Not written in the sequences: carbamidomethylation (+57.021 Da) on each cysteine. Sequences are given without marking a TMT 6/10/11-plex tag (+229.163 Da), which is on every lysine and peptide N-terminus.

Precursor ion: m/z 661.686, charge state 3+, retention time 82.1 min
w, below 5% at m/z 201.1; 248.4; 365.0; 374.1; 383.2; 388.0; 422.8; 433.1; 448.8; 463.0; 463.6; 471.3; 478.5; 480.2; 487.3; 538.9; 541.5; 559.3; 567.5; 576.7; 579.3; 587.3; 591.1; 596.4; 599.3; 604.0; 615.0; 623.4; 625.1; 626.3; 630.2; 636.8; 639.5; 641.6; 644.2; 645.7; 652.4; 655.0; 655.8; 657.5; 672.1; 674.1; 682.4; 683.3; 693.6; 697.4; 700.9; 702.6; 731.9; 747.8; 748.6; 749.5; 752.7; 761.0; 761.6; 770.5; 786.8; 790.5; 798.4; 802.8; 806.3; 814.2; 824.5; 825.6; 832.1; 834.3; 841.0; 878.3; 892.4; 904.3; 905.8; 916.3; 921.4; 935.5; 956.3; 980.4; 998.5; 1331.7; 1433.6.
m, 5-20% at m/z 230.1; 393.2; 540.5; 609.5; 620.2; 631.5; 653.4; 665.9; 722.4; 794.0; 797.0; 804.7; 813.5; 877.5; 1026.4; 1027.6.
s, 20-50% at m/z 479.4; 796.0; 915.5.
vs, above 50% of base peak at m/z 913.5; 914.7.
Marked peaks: none
Assignment: no reliable match
Measured neutral mass: 1982.036 Da

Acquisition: The study's record names Homo sapiens and Mus musculus. Conditions of this sample: material: sorted blood reticulocytes; method: TMT multiplexed, SPS-MS3 with FAIMS; fraction: BPRP fraction 08. The sample was digested using trypsin. Fragmentation was done with CID. Fragment masses are of low resolution, good to about 0.5 m/z.